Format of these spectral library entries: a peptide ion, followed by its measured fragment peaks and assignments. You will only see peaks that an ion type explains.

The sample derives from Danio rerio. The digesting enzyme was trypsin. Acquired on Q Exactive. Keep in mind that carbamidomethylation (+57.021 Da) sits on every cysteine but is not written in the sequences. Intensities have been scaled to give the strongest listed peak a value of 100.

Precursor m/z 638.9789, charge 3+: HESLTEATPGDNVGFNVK
(147.1129,24) y(1),
(155.0815,14) int PG,
(173.0923,9) int AT,
(215.1388,12) int LT,
(239.1137,13) a(2),
(246.1807,12) y(2),
(249.0979,10) b(2)-18,
(267.1085,55) b(2),
(270.1082,23) int PGD,
(275.6346,8) b(5)-18^2,
(319.1388,11) int GFN,
(340.1575,16) b(6)-18^2,
(343.1980,8) y(3)-17,
(354.1408,16) b(3),
(360.2244,14) y(3),
(384.1509,20) int PGDN,
(418.2096,8) int NVGF,
(435.2021,13) b(8)^2,
(449.2166,10) b(4)-18,
(467.2277,18) b(4),
(483.2198,15) int PGDNV,
(507.2957,12) y(4),
(515.2588,8) y(10)-17^2,
(523.7667,75) y(10)^2,
(550.2621,32) b(5)-18,
(564.3140,72) y(5),
(568.2767,17) b(5),
(574.2958,7) y(11)^2,
(663.3829,20) y(6),
(679.3031,22) b(6)-18,
(697.3137,73) b(6),
(740.3626,14) a(7),
(750.3409,16) b(7)-18,
(768.3514,55) b(7),
(777.4249,23) y(7),
(841.4011,8) a(8),
(851.3875,26) b(8)-18,
(869.4014,24) b(8),
(892.4523,18) y(8),
(949.4725,50) y(9),
(1046.5254,100) y(10)
Estimated confidence: high, 99%

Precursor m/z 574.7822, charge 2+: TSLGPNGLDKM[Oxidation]
(84.0810,19) imm K-17,
(86.0966,100) imm L/I,
(87.0554,5) imm N,
(102.0549,11) y(1)-64,
(161.0914,14) a(2),
(166.0523,9) y(1),
(171.0757,7) b(2)-18,
(189.0860,16) b(2),
(284.1589,10) b(3)-18,
(294.1473,8) y(2),
(395.6901,13) y(7)^2,
(409.1718,6) y(3),
(424.1993,5) y(8)^2,
(579.2811,7) y(5),
(693.3209,5) y(6),
(726.3732,5) y(7)-64,
(783.3981,12) y(8)-64,
(790.3727,10) y(7),
(847.3931,19) y(8),
(960.4725,4) y(9)
Estimated confidence: high, 99%